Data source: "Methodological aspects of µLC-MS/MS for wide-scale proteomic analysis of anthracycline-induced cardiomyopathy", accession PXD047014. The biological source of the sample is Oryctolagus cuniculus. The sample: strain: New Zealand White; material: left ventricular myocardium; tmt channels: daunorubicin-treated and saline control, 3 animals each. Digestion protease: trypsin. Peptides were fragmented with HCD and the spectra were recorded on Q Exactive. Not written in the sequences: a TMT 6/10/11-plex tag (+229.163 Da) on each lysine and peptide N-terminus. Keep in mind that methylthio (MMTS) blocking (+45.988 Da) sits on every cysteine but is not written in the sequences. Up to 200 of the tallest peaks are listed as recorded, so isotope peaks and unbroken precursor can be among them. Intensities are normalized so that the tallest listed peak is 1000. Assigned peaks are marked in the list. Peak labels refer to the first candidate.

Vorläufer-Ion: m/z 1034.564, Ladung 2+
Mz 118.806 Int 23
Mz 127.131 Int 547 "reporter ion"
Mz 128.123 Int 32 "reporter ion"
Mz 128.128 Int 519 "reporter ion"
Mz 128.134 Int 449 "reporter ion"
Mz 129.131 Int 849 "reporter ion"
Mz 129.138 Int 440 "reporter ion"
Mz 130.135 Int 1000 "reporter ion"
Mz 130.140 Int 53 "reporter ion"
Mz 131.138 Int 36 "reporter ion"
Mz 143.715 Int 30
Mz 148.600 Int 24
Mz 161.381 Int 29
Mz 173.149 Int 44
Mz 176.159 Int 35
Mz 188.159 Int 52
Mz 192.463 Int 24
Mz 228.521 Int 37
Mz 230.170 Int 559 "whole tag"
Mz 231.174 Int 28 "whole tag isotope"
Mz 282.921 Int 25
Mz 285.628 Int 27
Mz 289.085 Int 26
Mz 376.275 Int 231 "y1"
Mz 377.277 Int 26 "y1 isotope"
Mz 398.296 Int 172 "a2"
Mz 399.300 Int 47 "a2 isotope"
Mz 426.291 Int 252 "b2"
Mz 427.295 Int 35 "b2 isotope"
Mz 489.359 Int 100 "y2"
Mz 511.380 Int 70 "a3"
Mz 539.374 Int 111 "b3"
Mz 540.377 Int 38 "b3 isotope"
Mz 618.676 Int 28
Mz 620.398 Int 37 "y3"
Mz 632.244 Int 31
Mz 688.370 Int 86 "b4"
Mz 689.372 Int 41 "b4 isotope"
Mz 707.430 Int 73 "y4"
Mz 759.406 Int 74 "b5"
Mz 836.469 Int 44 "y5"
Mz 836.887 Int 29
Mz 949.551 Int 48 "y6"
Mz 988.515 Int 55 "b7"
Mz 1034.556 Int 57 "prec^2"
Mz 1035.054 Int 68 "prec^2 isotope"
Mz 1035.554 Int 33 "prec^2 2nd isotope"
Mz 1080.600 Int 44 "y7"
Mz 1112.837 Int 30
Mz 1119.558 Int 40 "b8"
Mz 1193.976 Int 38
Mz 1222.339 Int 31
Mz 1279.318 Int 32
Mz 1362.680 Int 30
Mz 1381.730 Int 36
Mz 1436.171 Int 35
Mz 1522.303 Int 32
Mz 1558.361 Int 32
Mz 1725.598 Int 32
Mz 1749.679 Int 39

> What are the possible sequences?
  PVICATQMLESMIK | high, 99%

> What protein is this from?
Pyruvate kinase PKM (PKM, P11974), residues 323 to 336; the same sequence is also encoded elsewhere (other genes: 5).

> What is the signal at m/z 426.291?
The m/z 426.291 peak is b2, meaning the first 2 residues (PV), charge 1+.

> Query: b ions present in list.
b2, b3, b4, b5, b7 and b8.

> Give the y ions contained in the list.
y1, y2, y3, y4, y5, y6 and y7.